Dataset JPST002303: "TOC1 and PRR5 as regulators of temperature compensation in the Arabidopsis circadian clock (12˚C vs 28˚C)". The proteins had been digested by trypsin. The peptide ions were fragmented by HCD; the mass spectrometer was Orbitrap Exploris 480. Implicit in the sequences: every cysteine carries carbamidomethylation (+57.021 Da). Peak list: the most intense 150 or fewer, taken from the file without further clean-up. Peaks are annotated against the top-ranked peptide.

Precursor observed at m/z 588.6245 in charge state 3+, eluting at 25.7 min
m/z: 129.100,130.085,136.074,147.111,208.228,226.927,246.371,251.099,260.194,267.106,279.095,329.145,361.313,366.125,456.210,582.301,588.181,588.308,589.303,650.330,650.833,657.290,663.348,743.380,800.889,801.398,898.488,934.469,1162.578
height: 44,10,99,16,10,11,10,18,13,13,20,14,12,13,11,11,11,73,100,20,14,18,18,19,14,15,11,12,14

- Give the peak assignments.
  147.111,y1
260.194,y2
663.348,y5
650.330,y10 2+
743.380,y12 2+
800.889,y13 2+
279.095,b2
366.125,b3
129.100,y1-H2O
130.085,y1-NH3
251.099,a2
267.106,int(HE)
136.074,imm(Y)
650.833,y10 2+ isotope
801.398,y13 2+ isotope

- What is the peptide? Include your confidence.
  YDSVHGQWKHHELK (99%)

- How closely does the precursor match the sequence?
  By calculation the m/z is 588.6253, which means an error of -1.3 ppm.

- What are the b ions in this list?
  b2 and b3.

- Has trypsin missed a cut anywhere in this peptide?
  Uncut after K9; total 1.